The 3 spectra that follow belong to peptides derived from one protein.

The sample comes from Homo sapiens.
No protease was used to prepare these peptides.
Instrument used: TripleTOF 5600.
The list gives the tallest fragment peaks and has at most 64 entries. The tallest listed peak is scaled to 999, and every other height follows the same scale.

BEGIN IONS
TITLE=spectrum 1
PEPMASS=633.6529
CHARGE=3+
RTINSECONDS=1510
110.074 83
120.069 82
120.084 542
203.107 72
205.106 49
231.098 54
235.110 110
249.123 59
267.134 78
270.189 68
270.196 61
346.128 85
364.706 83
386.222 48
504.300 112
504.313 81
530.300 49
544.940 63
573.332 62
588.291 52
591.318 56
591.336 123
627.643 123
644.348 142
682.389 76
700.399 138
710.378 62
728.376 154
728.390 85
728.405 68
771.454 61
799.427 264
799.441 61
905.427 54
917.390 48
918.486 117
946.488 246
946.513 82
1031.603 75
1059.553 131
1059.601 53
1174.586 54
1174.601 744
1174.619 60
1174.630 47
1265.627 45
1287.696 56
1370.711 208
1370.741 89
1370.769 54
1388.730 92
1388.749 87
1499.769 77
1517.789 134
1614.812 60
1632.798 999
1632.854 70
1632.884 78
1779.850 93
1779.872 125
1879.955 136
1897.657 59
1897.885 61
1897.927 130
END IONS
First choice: RIPHSHAFIDLTEDFT (0.99)
Peak labels:
ion	m/z
y2	267.13
b2	270.19
b4	504.30
b5	591.34
b6	728.39
b6++	364.71
b7	799.43
b8	946.51
b9	1059.60
b9++	530.30
b10	1174.62
b11	1287.70
b11++	644.35
b12	1388.75
b13	1517.79
b14	1632.80
b15	1779.87
y2-H2O	249.12
b5-H2O	573.33
b6-H2O	710.38
b12-H2O	1370.74
b13-H2O	1499.77
b14-H2O	1614.81
a6	700.40
parent-H2O+++	627.64
internal TE	231.10
Imm-H	110.07

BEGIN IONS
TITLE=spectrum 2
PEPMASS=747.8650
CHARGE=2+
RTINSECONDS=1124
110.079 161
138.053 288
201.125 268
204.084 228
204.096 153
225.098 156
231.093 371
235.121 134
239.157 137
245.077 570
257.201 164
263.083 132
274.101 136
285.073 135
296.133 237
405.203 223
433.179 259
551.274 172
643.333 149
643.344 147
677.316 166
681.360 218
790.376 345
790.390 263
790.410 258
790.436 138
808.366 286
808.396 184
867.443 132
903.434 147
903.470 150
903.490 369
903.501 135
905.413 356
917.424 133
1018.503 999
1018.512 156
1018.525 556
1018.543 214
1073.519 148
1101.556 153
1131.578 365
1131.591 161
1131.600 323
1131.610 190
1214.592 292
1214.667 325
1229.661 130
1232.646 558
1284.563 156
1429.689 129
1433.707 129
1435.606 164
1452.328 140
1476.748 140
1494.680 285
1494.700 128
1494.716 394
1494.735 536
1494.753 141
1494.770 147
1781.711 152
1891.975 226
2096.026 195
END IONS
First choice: IPHSHAFIDLTED (0.99)
Peak labels:
ion	m/z
y2	263.08
y11	1284.56
b6	643.33
b7	790.39
b8	903.49
b9	1018.51
b10	1131.59
b11	1232.65
y2-H2O	245.08
y8-H2O	905.41
parent	1494.72

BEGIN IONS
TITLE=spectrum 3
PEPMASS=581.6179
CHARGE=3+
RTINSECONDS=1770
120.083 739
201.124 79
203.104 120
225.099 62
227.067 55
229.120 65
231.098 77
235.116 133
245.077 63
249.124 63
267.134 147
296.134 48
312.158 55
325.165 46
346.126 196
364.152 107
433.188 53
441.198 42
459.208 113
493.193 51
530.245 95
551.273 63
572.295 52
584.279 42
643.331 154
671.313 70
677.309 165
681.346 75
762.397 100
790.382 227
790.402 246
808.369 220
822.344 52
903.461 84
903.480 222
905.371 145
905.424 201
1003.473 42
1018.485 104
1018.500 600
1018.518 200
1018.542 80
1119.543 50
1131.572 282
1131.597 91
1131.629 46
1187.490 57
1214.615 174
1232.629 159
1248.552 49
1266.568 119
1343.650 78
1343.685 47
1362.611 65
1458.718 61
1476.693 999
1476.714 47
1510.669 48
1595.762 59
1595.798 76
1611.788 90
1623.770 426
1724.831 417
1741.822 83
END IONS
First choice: IPHSHAFIDLTEDFT (0.99)
Peak labels:
ion	m/z
y2	267.13
b5	572.30
b6	643.33
b7	790.40
b8	903.48
b9	1018.52
b10	1131.60
b11	1232.63
b12++	681.35
b13	1476.71
b14	1623.77
y2-H2O	249.12
y3-H2O	364.15
y4-H2O	493.19
y7-H2O	822.34
b12-H2O	1343.69
b13-H2O	1458.72
internal SHA	296.13
internal TED	346.13
internal PHSH	459.21
internal PHSHA	530.25
Imm-F	120.08

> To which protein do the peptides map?
T-cell immunomodulatory protein (ITFG1, Q8TB96).

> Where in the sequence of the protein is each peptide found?
RIPHSHAFIDLTEDFT (202-217), IPHSHAFIDLTED (203-215), IPHSHAFIDLTEDFT (203-217).

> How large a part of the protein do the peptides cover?
The protein has 612 residues and they cover 16 of them (3%).